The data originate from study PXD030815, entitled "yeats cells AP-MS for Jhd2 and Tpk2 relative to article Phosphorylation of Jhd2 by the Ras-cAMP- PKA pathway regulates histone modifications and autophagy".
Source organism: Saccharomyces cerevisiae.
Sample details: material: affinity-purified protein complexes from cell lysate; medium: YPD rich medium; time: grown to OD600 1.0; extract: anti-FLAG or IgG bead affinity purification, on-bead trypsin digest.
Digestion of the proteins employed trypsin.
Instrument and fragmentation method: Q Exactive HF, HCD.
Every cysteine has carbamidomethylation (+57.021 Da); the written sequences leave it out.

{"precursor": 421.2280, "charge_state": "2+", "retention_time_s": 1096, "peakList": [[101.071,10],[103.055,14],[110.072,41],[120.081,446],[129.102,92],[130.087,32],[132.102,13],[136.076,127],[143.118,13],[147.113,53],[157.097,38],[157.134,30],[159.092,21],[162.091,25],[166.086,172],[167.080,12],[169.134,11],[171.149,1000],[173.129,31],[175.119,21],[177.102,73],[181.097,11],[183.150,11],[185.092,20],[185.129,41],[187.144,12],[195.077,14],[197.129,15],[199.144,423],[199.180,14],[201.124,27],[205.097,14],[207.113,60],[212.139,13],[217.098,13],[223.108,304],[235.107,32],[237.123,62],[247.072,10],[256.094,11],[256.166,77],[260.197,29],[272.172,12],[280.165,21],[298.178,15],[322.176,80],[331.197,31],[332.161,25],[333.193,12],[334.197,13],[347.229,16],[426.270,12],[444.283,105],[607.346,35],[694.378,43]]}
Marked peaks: 120.081 is F immonium, 129.102 is y1-H2O, 130.087 is y1-NH3, 136.076 is Y immonium, 147.113 is y1, 207.113 is a2, 217.098 is b2-H2O, 235.107 is b2, 260.197 is y2, 280.165 is internal-PSL-H2O, 298.178 is internal-PSL, 347.229 is y3, 426.270 is y4-H2O, 444.283 is y4, 607.346 is y5, 694.378 is y6
Matches:
1. FSYPSLK 98%
Modifications: none | Calculated monoisotopic mass: 840.4382 Da | Precursor mass error: +3.9 ppm | Share of listed intensity explained: 29% | Neutral mass: 840.441 Da | Peptide ends: one end was not made by the enzyme | Order taken from the database: none